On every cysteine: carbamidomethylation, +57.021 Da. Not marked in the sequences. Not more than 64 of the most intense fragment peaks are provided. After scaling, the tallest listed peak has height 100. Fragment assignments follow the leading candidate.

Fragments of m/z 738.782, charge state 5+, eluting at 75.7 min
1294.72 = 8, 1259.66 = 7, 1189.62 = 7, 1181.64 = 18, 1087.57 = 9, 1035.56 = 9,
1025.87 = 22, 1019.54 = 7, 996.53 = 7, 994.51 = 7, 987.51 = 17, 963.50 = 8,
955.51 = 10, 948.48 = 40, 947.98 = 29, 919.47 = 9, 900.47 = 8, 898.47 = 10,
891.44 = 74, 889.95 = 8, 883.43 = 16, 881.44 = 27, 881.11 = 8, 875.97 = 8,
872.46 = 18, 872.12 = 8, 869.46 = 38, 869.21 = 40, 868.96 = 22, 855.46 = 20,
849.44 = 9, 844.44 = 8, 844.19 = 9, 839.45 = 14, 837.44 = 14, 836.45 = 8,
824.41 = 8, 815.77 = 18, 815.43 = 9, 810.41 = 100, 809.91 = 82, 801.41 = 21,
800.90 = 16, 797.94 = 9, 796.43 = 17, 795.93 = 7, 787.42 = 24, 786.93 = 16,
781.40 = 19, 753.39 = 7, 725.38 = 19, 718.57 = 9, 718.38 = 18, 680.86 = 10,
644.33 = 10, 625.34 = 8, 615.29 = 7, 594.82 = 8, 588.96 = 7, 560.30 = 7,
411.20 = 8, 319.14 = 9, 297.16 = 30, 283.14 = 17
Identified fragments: 855.46: y7, 594.82: y10^2, 1259.66: y11, 680.86: y12^2, 781.40: y14^2, 809.91: y15^2, 891.44: y16^2, 947.98: y17^2, 1025.87: y27^3, 319.14: b3, 615.29: b6, 898.47: b16^2, 800.90: y15-H2O^2, 801.41: y15-NH3^2, 718.38: b13-H2O^2, 889.95: b16-NH3^2, 297.16: int(PAQ), 411.20: int(NPAQ), 810.41: y15^2+i, 948.48: y17^2+i
ID: GFNPAQPLNIRMNLTQLYGSNTAGYIVCRGVHK, probability 0.90
Mods: only the fixed ones
Monoisotopic mass: 3688.8719 Da
Intensity explained: 49%
Taxon: Homo sapiens
Precursor neutral mass: 3688.874 Da

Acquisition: The sample was obtained from Homo sapiens. Sample conditions: strain: U2OS; treatment: hydroxyurea; time: 24 h; extract: His10-SUMO-2 conjugate purification (denaturing). Cleavage enzyme: trypsin. The technique used to fragment the peptides was HCD.